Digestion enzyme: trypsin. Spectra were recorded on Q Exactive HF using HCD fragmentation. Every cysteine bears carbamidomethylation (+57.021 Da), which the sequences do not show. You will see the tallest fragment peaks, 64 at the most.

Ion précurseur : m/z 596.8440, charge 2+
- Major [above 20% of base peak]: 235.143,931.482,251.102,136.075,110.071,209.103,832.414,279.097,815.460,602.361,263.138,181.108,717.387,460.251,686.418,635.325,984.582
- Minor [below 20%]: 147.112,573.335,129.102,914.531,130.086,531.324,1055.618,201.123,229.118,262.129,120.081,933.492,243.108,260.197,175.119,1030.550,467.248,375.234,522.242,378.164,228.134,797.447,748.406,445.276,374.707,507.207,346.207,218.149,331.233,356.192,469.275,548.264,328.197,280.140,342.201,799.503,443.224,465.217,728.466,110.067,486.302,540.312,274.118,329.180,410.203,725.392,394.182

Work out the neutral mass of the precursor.
Multiplying (m/z − 1.00728) by 2 gives a neutral mass of 1191.673 Da.

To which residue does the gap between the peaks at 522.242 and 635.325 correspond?
The gap amounts to 113.083; the matching residue is leucine or isoleucine (L/I) at residue mass 113.084.

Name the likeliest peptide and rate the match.
* HAANAGLLNALK, very high, 99%

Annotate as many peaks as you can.
- 110.071: immonium H
- 129.102: y1-H2O
- 130.086: y1-NH3
- 147.112: y1
- 181.108: a2
- 209.103: b2
- 243.108: internal NAG
- 260.197: y2
- 262.129: b3-H2O
- 280.140: b3
- 331.233: y3
- 356.192: internal NAGL
- 374.707: b8^2+
- 394.182: b4
- 445.276: y4
- 465.217: b5
- 467.248: b10^2+
- 522.242: b6
- 635.325: b7
- 728.466: y7
- 748.406: b8
- 799.503: y8
- 933.492: b10
- 984.582: y10
- 1055.618: y11
Apparently also in the isolation window: DYVELINQAK, 2+, precursor 596.81. Ions: y2 218.149, b2 279.097, y3 346.207, b3 378.164, y4 460.251, b4 507.207, y5 573.335, y6 686.418, y7 815.460, y8 914.531